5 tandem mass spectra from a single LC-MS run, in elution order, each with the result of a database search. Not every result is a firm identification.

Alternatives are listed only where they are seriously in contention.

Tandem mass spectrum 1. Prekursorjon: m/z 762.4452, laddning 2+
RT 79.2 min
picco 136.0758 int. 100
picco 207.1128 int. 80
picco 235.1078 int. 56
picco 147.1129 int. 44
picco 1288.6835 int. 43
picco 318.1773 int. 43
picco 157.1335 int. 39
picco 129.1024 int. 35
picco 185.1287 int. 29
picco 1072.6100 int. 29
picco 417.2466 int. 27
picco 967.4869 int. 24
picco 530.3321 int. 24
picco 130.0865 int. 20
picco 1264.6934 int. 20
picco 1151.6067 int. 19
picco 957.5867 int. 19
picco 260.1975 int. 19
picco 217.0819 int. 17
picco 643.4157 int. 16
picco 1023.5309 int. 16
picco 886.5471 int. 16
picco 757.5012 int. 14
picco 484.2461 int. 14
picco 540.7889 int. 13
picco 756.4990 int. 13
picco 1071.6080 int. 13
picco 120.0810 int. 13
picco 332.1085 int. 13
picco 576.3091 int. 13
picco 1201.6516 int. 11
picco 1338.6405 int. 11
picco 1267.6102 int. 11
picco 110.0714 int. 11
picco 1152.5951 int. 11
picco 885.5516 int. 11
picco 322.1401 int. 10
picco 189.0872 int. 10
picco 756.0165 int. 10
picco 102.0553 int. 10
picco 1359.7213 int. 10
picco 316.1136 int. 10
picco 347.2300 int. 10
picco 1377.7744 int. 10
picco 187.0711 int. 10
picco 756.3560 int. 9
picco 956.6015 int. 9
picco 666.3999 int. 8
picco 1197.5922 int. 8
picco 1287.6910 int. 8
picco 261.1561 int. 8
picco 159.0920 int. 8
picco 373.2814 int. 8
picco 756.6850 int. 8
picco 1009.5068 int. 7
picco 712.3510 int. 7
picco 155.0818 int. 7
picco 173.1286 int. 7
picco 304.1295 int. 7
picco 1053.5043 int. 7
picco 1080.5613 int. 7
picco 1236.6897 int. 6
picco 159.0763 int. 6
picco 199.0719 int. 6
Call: PIRALDEGDIALLK
P(correct): 90%
Bonds covered: 6 of 13; Source protein: 26S proteasome regulatory subunit 7 (Psmc2, P46471); Organism: Mus musculus; Order not fixed by the main ion series: P1-D6, E7-D9
Fragment ions:
picco 136.0758 int. 100 none
picco 207.1128 int. 80 none
picco 235.1078 int. 56 none
picco 147.1129 int. 44 y1
picco 1288.6835 int. 43 none
picco 318.1773 int. 43 none
picco 157.1335 int. 39 none
picco 129.1024 int. 35 y1-H2O
picco 185.1287 int. 29 none
picco 1072.6100 int. 29 none
picco 417.2466 int. 27 none
picco 967.4869 int. 24 b9
picco 530.3321 int. 24 none
picco 130.0865 int. 20 y1-NH3
picco 1264.6934 int. 20 b12
picco 1151.6067 int. 19 b11
picco 957.5867 int. 19 none
picco 260.1975 int. 19 y2
picco 217.0819 int. 17 none
picco 643.4157 int. 16 none
picco 1023.5309 int. 16 none
picco 886.5471 int. 16 none
picco 757.5012 int. 14 none
picco 484.2461 int. 14 b9^2
picco 540.7889 int. 13 b10^2
picco 756.4990 int. 13 none
picco 1071.6080 int. 13 none
picco 120.0810 int. 13 none
picco 332.1085 int. 13 none
picco 576.3091 int. 13 b11^2
picco 1201.6516 int. 11 none
picco 1338.6405 int. 11 none
picco 1267.6102 int. 11 none
picco 110.0714 int. 11 none
picco 1152.5951 int. 11 none
picco 885.5516 int. 11 none
picco 322.1401 int. 10 none
picco 189.0872 int. 10 none
picco 756.0165 int. 10 none
picco 102.0553 int. 10 immonium E
picco 1359.7213 int. 10 none
picco 316.1136 int. 10 none
picco 347.2300 int. 10 none
picco 1377.7744 int. 10 b13
picco 187.0711 int. 10 none
picco 756.3560 int. 9 none
picco 956.6015 int. 9 none
picco 666.3999 int. 8 b6
picco 1197.5922 int. 8 none
picco 1287.6910 int. 8 none
picco 261.1561 int. 8 none
picco 159.0920 int. 8 none
picco 373.2814 int. 8 y3
picco 756.6850 int. 8 none
picco 1009.5068 int. 7 none
picco 712.3510 int. 7 none
picco 155.0818 int. 7 none
picco 173.1286 int. 7 none
picco 304.1295 int. 7 none
picco 1053.5043 int. 7 none
picco 1080.5613 int. 7 b10
picco 1236.6897 int. 6 a12
picco 159.0763 int. 6 none
picco 199.0719 int. 6 none

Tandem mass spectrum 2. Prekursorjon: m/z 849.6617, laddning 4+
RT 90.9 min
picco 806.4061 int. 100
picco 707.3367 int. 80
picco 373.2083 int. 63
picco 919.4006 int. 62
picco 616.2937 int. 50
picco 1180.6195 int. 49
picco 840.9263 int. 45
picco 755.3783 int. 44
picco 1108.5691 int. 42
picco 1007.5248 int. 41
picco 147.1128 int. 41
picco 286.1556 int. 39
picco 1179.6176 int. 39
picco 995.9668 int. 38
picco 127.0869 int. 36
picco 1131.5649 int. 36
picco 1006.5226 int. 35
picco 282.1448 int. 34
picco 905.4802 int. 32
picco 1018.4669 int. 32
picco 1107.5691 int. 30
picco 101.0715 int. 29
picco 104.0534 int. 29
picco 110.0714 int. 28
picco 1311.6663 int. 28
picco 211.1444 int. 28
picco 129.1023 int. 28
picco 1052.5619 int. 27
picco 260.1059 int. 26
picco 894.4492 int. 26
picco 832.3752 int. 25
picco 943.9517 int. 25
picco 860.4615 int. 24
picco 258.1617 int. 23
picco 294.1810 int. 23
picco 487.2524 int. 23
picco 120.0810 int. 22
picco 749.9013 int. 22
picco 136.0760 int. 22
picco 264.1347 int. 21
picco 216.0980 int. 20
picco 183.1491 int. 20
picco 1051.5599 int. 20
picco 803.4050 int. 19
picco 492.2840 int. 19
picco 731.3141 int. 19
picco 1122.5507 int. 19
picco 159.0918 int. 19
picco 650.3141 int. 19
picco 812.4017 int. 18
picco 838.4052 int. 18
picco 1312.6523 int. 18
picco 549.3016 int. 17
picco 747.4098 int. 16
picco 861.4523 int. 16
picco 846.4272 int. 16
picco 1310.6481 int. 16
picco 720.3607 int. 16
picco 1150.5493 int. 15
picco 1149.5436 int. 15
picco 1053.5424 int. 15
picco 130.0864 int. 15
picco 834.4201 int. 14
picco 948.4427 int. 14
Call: SQDGGEFTSTGLALASHQVPPSPLVSTN[Deamidated]GPGEEK
P(correct): 90%
Bonds covered: 10 of 33; Source protein: Homer protein homolog 3 (Homer3, Q99JP6); Organism: Mus musculus; Order not fixed by the main ion series: S1-Q2, D3-L12, A13-V19, P20-P23, G29-E33
Fragment ions:
picco 806.4061 int. 100 none
picco 707.3367 int. 80 none
picco 373.2083 int. 63 none
picco 919.4006 int. 62 y9
picco 616.2937 int. 50 y6
picco 1180.6195 int. 49 none
picco 840.9263 int. 45 none
picco 755.3783 int. 44 y15^2
picco 1108.5691 int. 42 y22^2
picco 1007.5248 int. 41 none
picco 147.1128 int. 41 y1
picco 286.1556 int. 39 none
picco 1179.6176 int. 39 none
picco 995.9668 int. 38 none
picco 127.0869 int. 36 none
picco 1131.5649 int. 36 y11
picco 1006.5226 int. 35 none
picco 282.1448 int. 34 int PPS
picco 905.4802 int. 32 none
picco 1018.4669 int. 32 y10
picco 1107.5691 int. 30 none
picco 101.0715 int. 29 immonium Q
picco 104.0534 int. 29 none
picco 110.0714 int. 28 immonium H
picco 1311.6663 int. 28 none
picco 211.1444 int. 28 none
picco 129.1023 int. 28 y1-H2O
picco 1052.5619 int. 27 none
picco 260.1059 int. 26 none
picco 894.4492 int. 26 none
picco 832.3752 int. 25 y8
picco 943.9517 int. 25 b19^2
picco 860.4615 int. 24 none
picco 258.1617 int. 23 none
picco 294.1810 int. 23 int VPP
picco 487.2524 int. 23 none
picco 120.0810 int. 22 immonium F
picco 749.9013 int. 22 none
picco 136.0760 int. 22 none
picco 264.1347 int. 21 int PPS-H2O
picco 216.0980 int. 20 b2
picco 183.1491 int. 20 none
picco 1051.5599 int. 20 none
picco 803.4050 int. 19 none
picco 492.2840 int. 19 int PPSPL
picco 731.3141 int. 19 y7
picco 1122.5507 int. 19 none
picco 159.0918 int. 19 none
picco 650.3141 int. 19 none
picco 812.4017 int. 18 none
picco 838.4052 int. 18 none
picco 1312.6523 int. 18 none
picco 549.3016 int. 17 none
picco 747.4098 int. 16 none
picco 861.4523 int. 16 none
picco 846.4272 int. 16 none
picco 1310.6481 int. 16 none
picco 720.3607 int. 16 none
picco 1150.5493 int. 15 none
picco 1149.5436 int. 15 none
picco 1053.5424 int. 15 none
picco 130.0864 int. 15 y1-NH3
picco 834.4201 int. 14 none
picco 948.4427 int. 14 none

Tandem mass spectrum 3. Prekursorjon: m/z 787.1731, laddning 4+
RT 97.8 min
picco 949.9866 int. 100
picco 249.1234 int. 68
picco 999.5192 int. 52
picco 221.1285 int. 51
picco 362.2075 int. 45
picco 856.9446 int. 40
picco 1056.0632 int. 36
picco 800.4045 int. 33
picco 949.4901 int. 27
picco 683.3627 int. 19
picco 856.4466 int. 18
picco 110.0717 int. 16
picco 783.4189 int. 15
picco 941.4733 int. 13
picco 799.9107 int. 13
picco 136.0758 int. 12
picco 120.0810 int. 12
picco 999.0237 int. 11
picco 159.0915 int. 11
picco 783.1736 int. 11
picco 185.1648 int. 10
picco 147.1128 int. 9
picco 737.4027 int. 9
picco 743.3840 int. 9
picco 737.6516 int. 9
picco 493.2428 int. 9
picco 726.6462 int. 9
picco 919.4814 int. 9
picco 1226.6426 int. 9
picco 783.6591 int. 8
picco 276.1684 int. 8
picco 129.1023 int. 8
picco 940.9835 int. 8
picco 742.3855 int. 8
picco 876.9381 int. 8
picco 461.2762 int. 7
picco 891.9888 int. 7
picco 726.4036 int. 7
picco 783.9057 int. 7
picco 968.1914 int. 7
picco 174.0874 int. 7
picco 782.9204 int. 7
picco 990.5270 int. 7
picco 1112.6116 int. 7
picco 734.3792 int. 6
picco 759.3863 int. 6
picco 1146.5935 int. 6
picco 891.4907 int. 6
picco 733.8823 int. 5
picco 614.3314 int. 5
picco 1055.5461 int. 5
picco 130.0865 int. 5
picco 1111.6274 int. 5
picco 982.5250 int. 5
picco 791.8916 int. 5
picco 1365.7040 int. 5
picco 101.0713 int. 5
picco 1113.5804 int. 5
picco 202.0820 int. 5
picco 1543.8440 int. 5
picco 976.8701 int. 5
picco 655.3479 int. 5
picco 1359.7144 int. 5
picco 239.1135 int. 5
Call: VTHLYQLKQHNILASVGEDEEGINPLVK picked at isotope +1
P(correct): 25%
Competing matches: VTHLYQLKQHN[Deamidated]ILASVGEDEEGINPLVK - 20%; VTHLYQ[Deamidated]LKQHNILASVGEDEEGINPLVK - 5%
A deamidated peptide is hard to tell from a heavier isotope of the unmodified one.
Fragment ions for the leading candidate:
picco 949.9866 int. 100 none
picco 249.1234 int. 68 none
picco 999.5192 int. 52 none
picco 221.1285 int. 51 none
picco 362.2075 int. 45 none
picco 856.9446 int. 40 none
picco 1056.0632 int. 36 none
picco 800.4045 int. 33 none
picco 949.4901 int. 27 none
picco 683.3627 int. 19 none
picco 856.4466 int. 18 none
picco 110.0717 int. 16 immonium H
picco 783.4189 int. 15 none
picco 941.4733 int. 13 none
picco 799.9107 int. 13 none
picco 136.0758 int. 12 immonium Y
picco 120.0810 int. 12 none
picco 999.0237 int. 11 none
picco 159.0915 int. 11 none
picco 783.1736 int. 11 none
picco 185.1648 int. 10 none
picco 147.1128 int. 9 y1
picco 737.4027 int. 9 none
picco 743.3840 int. 9 y14^2
picco 737.6516 int. 9 none
picco 493.2428 int. 9 none
picco 726.6462 int. 9 none
picco 919.4814 int. 9 none
picco 1226.6426 int. 9 none
picco 783.6591 int. 8 none
picco 276.1684 int. 8 none
picco 129.1023 int. 8 y1-H2O
picco 940.9835 int. 8 none
picco 742.3855 int. 8 b6
picco 876.9381 int. 8 none
picco 461.2762 int. 7 none
picco 891.9888 int. 7 y17^2
picco 726.4036 int. 7 none
picco 783.9057 int. 7 none
picco 968.1914 int. 7 none
picco 174.0874 int. 7 none
picco 782.9204 int. 7 none
picco 990.5270 int. 7 none
picco 1112.6116 int. 7 none
picco 734.3792 int. 6 y14-H2O^2
picco 759.3863 int. 6 b20^3
picco 1146.5935 int. 6 none
picco 891.4907 int. 6 none
picco 733.8823 int. 5 none
picco 614.3314 int. 5 b5
picco 1055.5461 int. 5 none
picco 130.0865 int. 5 y1-NH3
picco 1111.6274 int. 5 b9
picco 982.5250 int. 5 none
picco 791.8916 int. 5 none
picco 1365.7040 int. 5 none
picco 101.0713 int. 5 immonium Q
picco 1113.5804 int. 5 y10
picco 202.0820 int. 5 none
picco 1543.8440 int. 5 none
picco 976.8701 int. 5 none
picco 655.3479 int. 5 none
picco 1359.7144 int. 5 none
picco 239.1135 int. 5 none

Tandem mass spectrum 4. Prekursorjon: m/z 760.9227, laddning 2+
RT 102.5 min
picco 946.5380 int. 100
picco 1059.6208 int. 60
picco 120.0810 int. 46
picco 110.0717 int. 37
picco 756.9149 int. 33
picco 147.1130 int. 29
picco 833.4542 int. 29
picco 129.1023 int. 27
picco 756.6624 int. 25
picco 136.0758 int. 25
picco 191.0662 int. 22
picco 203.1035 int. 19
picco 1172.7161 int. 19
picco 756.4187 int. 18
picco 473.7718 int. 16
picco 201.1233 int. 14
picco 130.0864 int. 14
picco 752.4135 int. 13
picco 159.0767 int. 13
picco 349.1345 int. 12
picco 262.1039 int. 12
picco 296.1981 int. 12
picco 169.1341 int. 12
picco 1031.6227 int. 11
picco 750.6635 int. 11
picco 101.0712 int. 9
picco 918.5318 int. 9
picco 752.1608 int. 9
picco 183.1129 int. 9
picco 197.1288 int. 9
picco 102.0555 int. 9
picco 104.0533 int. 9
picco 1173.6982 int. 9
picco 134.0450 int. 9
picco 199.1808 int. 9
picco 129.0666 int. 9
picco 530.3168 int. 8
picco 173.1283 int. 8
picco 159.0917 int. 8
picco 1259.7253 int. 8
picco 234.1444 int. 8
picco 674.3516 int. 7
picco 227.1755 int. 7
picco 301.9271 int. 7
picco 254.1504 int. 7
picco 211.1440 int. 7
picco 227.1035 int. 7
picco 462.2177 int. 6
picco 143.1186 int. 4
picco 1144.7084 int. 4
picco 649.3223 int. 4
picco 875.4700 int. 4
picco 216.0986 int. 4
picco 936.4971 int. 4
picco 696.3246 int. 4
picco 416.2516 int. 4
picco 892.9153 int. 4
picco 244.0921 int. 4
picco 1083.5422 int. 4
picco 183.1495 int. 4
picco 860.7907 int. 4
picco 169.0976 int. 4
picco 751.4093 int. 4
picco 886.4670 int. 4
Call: LYRTDLALILSAGD
P(correct): 99%
Bonds covered: 8 of 13; Source protein: Calbindin (Calb1, P12658); Organism: Mus musculus; Order not fixed by the main ion series: L1-D5, L6-A7
Fragment ions:
picco 946.5380 int. 100 b8
picco 1059.6208 int. 60 b9
picco 120.0810 int. 46 none
picco 110.0717 int. 37 none
picco 756.9149 int. 33 none
picco 147.1130 int. 29 none
picco 833.4542 int. 29 b7
picco 129.1023 int. 27 none
picco 756.6624 int. 25 none
picco 136.0758 int. 25 immonium Y
picco 191.0662 int. 22 y2
picco 203.1035 int. 19 none
picco 1172.7161 int. 19 b10
picco 756.4187 int. 18 none
picco 473.7718 int. 16 b8^2
picco 201.1233 int. 14 none
picco 130.0864 int. 14 none
picco 752.4135 int. 13 parent-NH3^2
picco 159.0767 int. 13 none
picco 349.1345 int. 12 y4
picco 262.1039 int. 12 y3
picco 296.1981 int. 12 none
picco 169.1341 int. 12 none
picco 1031.6227 int. 11 a9
picco 750.6635 int. 11 none
picco 101.0712 int. 9 none
picco 918.5318 int. 9 none
picco 752.1608 int. 9 none
picco 183.1129 int. 9 none
picco 197.1288 int. 9 none
picco 102.0555 int. 9 none
picco 104.0533 int. 9 none
picco 1173.6982 int. 9 none
picco 134.0450 int. 9 y1
picco 199.1808 int. 9 none
picco 129.0666 int. 9 none
picco 530.3168 int. 8 b9^2
picco 173.1283 int. 8 none
picco 159.0917 int. 8 none
picco 1259.7253 int. 8 b11
picco 234.1444 int. 8 none
picco 674.3516 int. 7 none
picco 227.1755 int. 7 none
picco 301.9271 int. 7 none
picco 254.1504 int. 7 none
picco 211.1440 int. 7 none
picco 227.1035 int. 7 none
picco 462.2177 int. 6 y5
picco 143.1186 int. 4 none
picco 1144.7084 int. 4 a10
picco 649.3223 int. 4 b5
picco 875.4700 int. 4 none
picco 216.0986 int. 4 int SAG
picco 936.4971 int. 4 none
picco 696.3246 int. 4 none
picco 416.2516 int. 4 none
picco 892.9153 int. 4 none
picco 244.0921 int. 4 y3-H2O
picco 1083.5422 int. 4 none
picco 183.1495 int. 4 none
picco 860.7907 int. 4 none
picco 169.0976 int. 4 none
picco 751.4093 int. 4 none
picco 886.4670 int. 4 none

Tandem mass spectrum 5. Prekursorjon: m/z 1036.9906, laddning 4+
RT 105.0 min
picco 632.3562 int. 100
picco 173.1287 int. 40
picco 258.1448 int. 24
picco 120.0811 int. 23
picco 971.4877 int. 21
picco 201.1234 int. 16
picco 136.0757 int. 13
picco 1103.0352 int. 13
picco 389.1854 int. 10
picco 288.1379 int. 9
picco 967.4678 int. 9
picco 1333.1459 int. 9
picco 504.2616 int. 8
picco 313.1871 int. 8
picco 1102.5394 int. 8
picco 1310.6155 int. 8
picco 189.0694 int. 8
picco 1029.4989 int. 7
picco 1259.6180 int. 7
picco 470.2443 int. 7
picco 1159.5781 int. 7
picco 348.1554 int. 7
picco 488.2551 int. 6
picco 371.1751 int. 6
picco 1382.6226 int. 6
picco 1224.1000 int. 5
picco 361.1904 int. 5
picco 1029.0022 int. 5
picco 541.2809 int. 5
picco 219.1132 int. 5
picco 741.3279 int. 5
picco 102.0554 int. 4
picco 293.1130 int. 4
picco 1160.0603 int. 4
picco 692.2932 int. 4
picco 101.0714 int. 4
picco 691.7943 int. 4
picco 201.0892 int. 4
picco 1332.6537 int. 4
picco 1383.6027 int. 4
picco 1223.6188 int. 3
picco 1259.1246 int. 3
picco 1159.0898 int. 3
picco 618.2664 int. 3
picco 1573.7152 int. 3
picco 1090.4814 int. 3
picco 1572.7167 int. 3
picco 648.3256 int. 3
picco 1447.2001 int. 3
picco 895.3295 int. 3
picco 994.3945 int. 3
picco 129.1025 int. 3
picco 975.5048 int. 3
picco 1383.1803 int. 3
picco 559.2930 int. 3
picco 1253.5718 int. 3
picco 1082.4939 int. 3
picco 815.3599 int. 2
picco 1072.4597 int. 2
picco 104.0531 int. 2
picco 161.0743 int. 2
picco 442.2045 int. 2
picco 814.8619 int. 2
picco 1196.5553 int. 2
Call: TVGMVAGDEETYEVFAELFDPVIQERHN[Deamidated]GYDPRTMK
P(correct): 90%
Bonds covered: 16 of 35; Source protein: Creatine kinase U-type, mitochondrial (Ckmt1, P30275); Organism: Mus musculus; Order not fixed by the main ion series: T1-V2, G7-T11, Y12-V14, P21-H27, G29-D31, P32-K36
Fragment ions:
picco 632.3562 int. 100 y5
picco 173.1287 int. 40 a2
picco 258.1448 int. 24 b3
picco 120.0811 int. 23 immonium F
picco 971.4877 int. 21 y16^2
picco 201.1234 int. 16 b2
picco 136.0757 int. 13 immonium Y
picco 1103.0352 int. 13 y18^2 M+1
picco 389.1854 int. 10 b4
picco 288.1379 int. 9 int VGM
picco 967.4678 int. 9 y8
picco 1333.1459 int. 9 y22^2 M+1
picco 504.2616 int. 8 none
picco 313.1871 int. 8 none
picco 1102.5394 int. 8 y18^2
picco 1310.6155 int. 8 none
picco 189.0694 int. 8 int GM
picco 1029.4989 int. 7 y17^2 M+1
picco 1259.6180 int. 7 y21^2 M+1
picco 470.2443 int. 7 b5-H2O
picco 1159.5781 int. 7 none
picco 348.1554 int. 7 int FAE
picco 488.2551 int. 6 b5
picco 371.1751 int. 6 b4-H2O
picco 1382.6226 int. 6 none
picco 1224.1000 int. 5 none
picco 361.1904 int. 5 y3-H2O
picco 1029.0022 int. 5 y17^2
picco 541.2809 int. 5 b6-H2O
picco 219.1132 int. 5 int FA
picco 741.3279 int. 5 none
picco 102.0554 int. 4 immonium E
picco 293.1130 int. 4 int YE
picco 1160.0603 int. 4 none
picco 692.2932 int. 4 none
picco 101.0714 int. 4 immonium Q
picco 691.7943 int. 4 none
picco 201.0892 int. 4 int AE
picco 1332.6537 int. 4 y22^2
picco 1383.6027 int. 4 none
picco 1223.6188 int. 3 y20^2
picco 1259.1246 int. 3 y21^2
picco 1159.0898 int. 3 y19^2
picco 618.2664 int. 3 none
picco 1573.7152 int. 3 none
picco 1090.4814 int. 3 b11
picco 1572.7167 int. 3 none
picco 648.3256 int. 3 none
picco 1447.2001 int. 3 none
picco 895.3295 int. 3 none
picco 994.3945 int. 3 none
picco 129.1025 int. 3 y1-H2O
picco 975.5048 int. 3 none
picco 1383.1803 int. 3 none
picco 559.2930 int. 3 b6
picco 1253.5718 int. 3 none
picco 1082.4939 int. 3 y9
picco 815.3599 int. 2 none
picco 1072.4597 int. 2 b11-H2O
picco 104.0531 int. 2 immonium M
picco 161.0743 int. 2 int GM-CO
picco 442.2045 int. 2 none
picco 814.8619 int. 2 none
picco 1196.5553 int. 2 none

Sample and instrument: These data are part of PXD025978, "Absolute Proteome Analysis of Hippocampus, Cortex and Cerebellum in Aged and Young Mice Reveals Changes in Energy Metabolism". Sample: Mus musculus. Label-free total protein approach proteomics comparing young (1 month) and aged (22 month) mouse brains. Hippocampus, frontal cortex and cerebellum from five animals per age group were analysed to assess age-related changes in energy metabolism and neurotransmission proteins. The sample: strain: C57BL/10J; extract: SDS lysate, MED FASP LysC and trypsin digest. Digestion of the proteins employed trypsin. Run on Q Exactive HF, fragmented with HCD.